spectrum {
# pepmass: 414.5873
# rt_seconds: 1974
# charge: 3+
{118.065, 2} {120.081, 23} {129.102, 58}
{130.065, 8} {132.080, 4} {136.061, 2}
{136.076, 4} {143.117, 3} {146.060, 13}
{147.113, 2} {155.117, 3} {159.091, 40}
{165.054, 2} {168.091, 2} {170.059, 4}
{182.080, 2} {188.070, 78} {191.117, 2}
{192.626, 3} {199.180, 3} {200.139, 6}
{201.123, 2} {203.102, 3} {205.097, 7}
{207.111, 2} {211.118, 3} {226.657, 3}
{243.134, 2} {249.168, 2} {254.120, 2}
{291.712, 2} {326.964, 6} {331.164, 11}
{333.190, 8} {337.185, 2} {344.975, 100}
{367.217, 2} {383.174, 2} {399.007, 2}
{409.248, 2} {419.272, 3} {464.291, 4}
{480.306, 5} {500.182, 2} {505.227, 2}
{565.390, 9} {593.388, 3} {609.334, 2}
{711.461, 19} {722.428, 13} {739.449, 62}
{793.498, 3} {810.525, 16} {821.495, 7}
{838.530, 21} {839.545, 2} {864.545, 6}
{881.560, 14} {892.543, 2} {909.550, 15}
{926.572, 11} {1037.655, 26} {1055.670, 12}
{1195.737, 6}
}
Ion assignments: Imm-W = 159.091; b3++ = 192.626; y1 = 205.097; b2-NH3 = 211.118; b4++ = 249.168; y2 = 333.190; b3-NH3 = 367.217; b4-NH3 = 480.306; b5-NH3 = 593.388; a6 = 711.461; b6-NH3 = 722.428; b6 = 739.449; a7 = 810.525; b7-NH3 = 821.495; b7 = 838.530; a8 = 881.560; b8-NH3 = 892.543; b8 = 909.550; b9 = 1037.655
Sequence: ARRLIEVAKW
Confidence: secure, 99%
Other candidates: -
PTMs: none
Calculated mass: 1240.7404 Da
Mass error: -0.3 ppm
Share of listed intensity explained: 39%
Bonds covered: 6 of 9
Source protein: Putative 2C-like protein phosphatase (PA4673.14, C6JW52)
Residues: 241-250
Protein's organism: Pseudomonas aeruginosa
Observed mass: 1240.740 Da
Termini: one end was not made by the enzyme
Stretches of unproven order: A1-R3, I5-E6

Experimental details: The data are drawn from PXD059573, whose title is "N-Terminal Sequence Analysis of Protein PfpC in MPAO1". Taxonomy: Pseudomonas aeruginosa PAO1. Experimental condition: strain: MPAO1; extract: in-gel protease digest. Proteins were proteolysed with chymotrypsin. What were the spectra measured on? Q Exactive HF.